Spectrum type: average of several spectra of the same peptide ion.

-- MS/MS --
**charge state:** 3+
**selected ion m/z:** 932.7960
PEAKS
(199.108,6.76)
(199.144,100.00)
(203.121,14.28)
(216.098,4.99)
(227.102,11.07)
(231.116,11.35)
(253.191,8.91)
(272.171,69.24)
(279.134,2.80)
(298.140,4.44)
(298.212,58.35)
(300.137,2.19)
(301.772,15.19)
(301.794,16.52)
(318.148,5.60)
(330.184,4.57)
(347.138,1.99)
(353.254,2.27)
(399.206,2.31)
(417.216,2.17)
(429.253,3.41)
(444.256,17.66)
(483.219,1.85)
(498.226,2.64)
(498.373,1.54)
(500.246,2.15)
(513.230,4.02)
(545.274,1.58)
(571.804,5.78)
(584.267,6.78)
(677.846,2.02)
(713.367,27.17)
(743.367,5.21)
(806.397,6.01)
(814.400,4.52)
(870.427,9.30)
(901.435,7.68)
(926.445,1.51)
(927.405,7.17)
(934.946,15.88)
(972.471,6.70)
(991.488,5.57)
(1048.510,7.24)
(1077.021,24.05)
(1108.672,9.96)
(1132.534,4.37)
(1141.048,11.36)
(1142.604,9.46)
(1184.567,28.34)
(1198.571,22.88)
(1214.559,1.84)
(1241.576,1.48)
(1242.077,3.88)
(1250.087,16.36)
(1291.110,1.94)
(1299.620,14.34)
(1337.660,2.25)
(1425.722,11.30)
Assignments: 444.26 is y(4); 1142.60 is y(9); 571.80 is y(9)++; 677.85 is y(11)++ +PD; 1425.72 is y(12) +A; 713.37 is y(12)++; 806.40 is y(14)++ +AD; 870.43 is y(15)++ +Q; 934.95 is y(16)++ +E; 991.49 is y(17)++ +I; 1048.51 is y(18)++ +N; 1077.02 is y(19)++ +G; 1141.05 is y(20)++ +Q; 1184.57 is y(21)++ +S; 1250.09 is y(22)++ +M; 1299.62 is y(23)++ +V; 199.14 is b(2) +VV; 298.21 is b(3) +V; 429.25 is b(4) +M; 1337.66 is y(11)-NH3; 1132.53 is y(20)-NH3++; 1241.58 is y(22)-NH3++; 1291.11 is y(23)-NH3++; 199.11 is internal EP-CO; 203.12 is internal VM-CO; 216.10 is internal SQ; 227.10 is internal EP; 231.12 is internal VM; 298.14 is internal EPA; 300.14 is internal VMS-H2O; 318.15 is internal VMS; 330.18 is internal VVM; 347.14 is internal MSQ; 417.22 is internal VVMS; 1242.08 is y(22)-NH3++ isotope
Candidate: VVVMSQGNIEQADAPDQVWREPATR 75% or VVVMSQGNIEQADAPN(deam)QVWREPATR 10%

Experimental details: The sample under study is from Escherichia coli. Fragmentation = HCD.